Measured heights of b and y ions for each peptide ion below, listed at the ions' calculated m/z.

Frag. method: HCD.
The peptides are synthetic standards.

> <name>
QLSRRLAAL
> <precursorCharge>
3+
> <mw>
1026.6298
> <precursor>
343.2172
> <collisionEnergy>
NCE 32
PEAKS
> 132.102/100 = y1
> 393.751/63 = y7^2
> 450.293/41 = y8^2
> 413.256/33 = b7^2
> 321.196/22 = b5^2
> 203.139/19 = y2
> 448.775/15 = b8^2
> 377.738/11 = b6^2
> 485.283/11 = b4
> 543.361/7 = y5
//

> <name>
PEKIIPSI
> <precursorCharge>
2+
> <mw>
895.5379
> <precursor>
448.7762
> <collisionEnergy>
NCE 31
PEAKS
> 316.187/100 = y3
> 468.282/92 = b4
> 581.366/68 = b5
> 355.198/53 = b3
> 132.102/46 = y1
> 219.134/38 = y2
> 227.103/34 = b2
> 765.451/19 = b7
> 799.492/12 = y7
> 339.713/10 = b6^2
> 670.450/10 = y6
> 429.271/8 = y4
> 678.419/4 = b6
//

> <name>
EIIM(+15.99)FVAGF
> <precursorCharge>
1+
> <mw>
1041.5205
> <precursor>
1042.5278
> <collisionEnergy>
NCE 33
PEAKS
> 503.253/100 = b4
> 650.322/65 = b5
> 356.218/54 = b3
> 243.134/46 = b2
> 749.390/17 = b6
> 294.145/12 = y3
> 223.108/8 = y2
> 820.427/8 = b7
> 166.086/6 = y1
> 687.317/6 = y6
//

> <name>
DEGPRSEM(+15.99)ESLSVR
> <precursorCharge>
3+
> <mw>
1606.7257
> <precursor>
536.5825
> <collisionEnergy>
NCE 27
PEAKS
> 682.335/100 = y12^2
> 245.077/23 = b2
> 561.336/20 = y5
> 653.825/19 = y11^2
> 474.303/17 = y4
> 361.219/16 = y3
> 690.378/12 = y6
> 771.327/6 = b7
> 459.685/5 = b8^2
> 302.098/4 = b3
> 175.119/3 = y1
> 419.210/3 = y7^2
> 524.206/3 = b9^2
> 567.722/3 = b10^2
> 918.362/3 = b8
> 274.187/2 = y2
> 746.857/2 = y13^2
> 1047.405/2 = b9
> 386.167/1 = b7^2
> 555.252/1 = b5
> 605.298/1 = y10^2
> 837.413/1 = y7
//

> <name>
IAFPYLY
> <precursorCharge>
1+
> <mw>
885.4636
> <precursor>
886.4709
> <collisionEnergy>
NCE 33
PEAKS
> 555.281/100 = y4
> 295.165/52 = y2
> 185.128/38 = b2
> 592.313/31 = b5
> 702.350/30 = y5
> 429.250/26 = b4
> 332.197/16 = b3
> 458.229/13 = y3
> 705.397/9 = b6
> 182.081/8 = y1
//

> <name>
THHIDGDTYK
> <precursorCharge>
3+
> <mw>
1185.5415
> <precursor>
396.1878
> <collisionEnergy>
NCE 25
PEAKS
> 376.173/100 = b3
> 147.113/66 = y1
> 698.299/60 = y6
> 302.646/59 = b5^2
> 583.272/57 = y5
> 543.254/38 = y9^2
> 411.224/36 = y3
> 388.670/35 = b7^2
> 310.176/27 = y2
> 239.114/24 = b2
> 439.194/22 = b8^2
> 474.725/19 = y8^2
> 877.380/17 = b8
> 526.251/9 = y4
> 776.332/9 = b7
> 331.156/6 = b6^2
> 406.195/5 = y7^2
//

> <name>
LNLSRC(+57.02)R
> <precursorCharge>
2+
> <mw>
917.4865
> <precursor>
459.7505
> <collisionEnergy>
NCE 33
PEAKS
> 175.119/100 = y1
> 228.134/96 = b2
> 403.208/44 = y6^2
> 335.150/19 = y2
> 346.187/18 = y5^2
> 691.367/14 = y5
> 584.352/13 = b5
> 578.283/10 = y4
> 805.410/10 = y6
> 744.382/9 = b6
> 341.218/6 = b3
> 289.645/3 = y4^2
//

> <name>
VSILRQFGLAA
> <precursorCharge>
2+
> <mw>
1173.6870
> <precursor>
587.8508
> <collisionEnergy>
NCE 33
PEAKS
> 901.525/100 = b8
> 161.092/80 = y2
> 1014.609/79 = b9
> 875.510/28 = y8
> 187.108/20 = b2
> 1075.626/20 = y10
> 988.594/18 = y9
> 762.426/17 = y7
> 844.504/16 = b7
> 451.266/11 = b8^2
> 697.436/11 = b6
> 569.377/10 = b5
> 300.192/5 = b3
> 1085.647/5 = b10
> 274.176/4 = y3
> 507.808/4 = b9^2
> 331.198/2 = y4
> 413.276/2 = b4
> 478.266/2 = y5
> 349.221/1 = b6^2
//

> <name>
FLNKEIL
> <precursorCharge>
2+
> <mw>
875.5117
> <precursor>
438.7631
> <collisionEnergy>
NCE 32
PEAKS
> 632.340/100 = b5
> 132.102/86 = y1
> 616.366/51 = y5
> 261.160/38 = b2
> 503.298/27 = b4
> 745.424/24 = b6
> 502.324/19 = y4
> 729.451/17 = y6
> 375.203/16 = b3
> 245.186/9 = y2
> 316.674/8 = b5^2
> 374.229/2 = y3
//

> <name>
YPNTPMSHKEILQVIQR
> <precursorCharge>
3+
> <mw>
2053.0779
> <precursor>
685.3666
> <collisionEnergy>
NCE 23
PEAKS
> 789.943/100 = y13^2
> 897.488/62 = y15^2
> 706.356/36 = b12^2
> 649.814/35 = b11^2
> 643.389/31 = y5
> 476.214/30 = b4
> 528.750/27 = b9^2
> 756.473/27 = y6
> 840.467/26 = y14^2
> 770.385/20 = b13^2
> 998.599/20 = y8
> 261.123/19 = b2
> 593.271/19 = b10^2
> 515.330/18 = y4
> 869.557/18 = y7
> 946.015/18 = y16^2
> 416.262/15 = y3
> 819.919/15 = b14^2
> 563.851/12 = y9^2
> 928.398/7 = b8
> 940.490/7 = b16^2
> 303.178/5 = y2
> 175.119/4 = y1
//

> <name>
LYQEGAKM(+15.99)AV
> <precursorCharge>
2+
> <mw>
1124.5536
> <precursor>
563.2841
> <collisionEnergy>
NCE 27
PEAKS
> 721.355/100 = y7
> 849.413/95 = y8
> 277.155/92 = b2
> 592.312/86 = y6
> 425.210/43 = y8^2
> 405.213/40 = b3
> 1012.477/34 = y9
> 506.742/33 = y9^2
> 464.254/26 = y4
> 534.256/24 = b4
> 189.123/23 = y2
> 790.409/22 = b7
> 336.159/19 = y3
> 469.226/19 = b8^2
> 535.291/19 = y5
> 1008.482/19 = b9
> 937.445/18 = b8
> 504.745/17 = b9^2
> 118.086/16 = y1
> 662.314/16 = b6
//

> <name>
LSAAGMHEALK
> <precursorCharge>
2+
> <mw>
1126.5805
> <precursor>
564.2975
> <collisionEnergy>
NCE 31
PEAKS
> 785.397/100 = y7
> 507.755/99 = y10^2
> 856.435/94 = y8
> 927.472/89 = y9
> 464.239/68 = y9^2
> 428.721/57 = y8^2
> 1014.504/56 = y10
> 201.123/39 = b2
> 147.113/34 = y1
> 597.336/34 = y5
> 868.398/22 = b9
> 728.376/18 = y6
> 460.277/17 = y4
> 393.202/16 = y7^2
> 272.160/14 = b3
> 981.482/13 = b10
> 331.234/10 = y3
> 260.197/9 = y2
> 343.198/7 = b4
> 797.361/7 = b8
> 364.692/5 = y6^2
//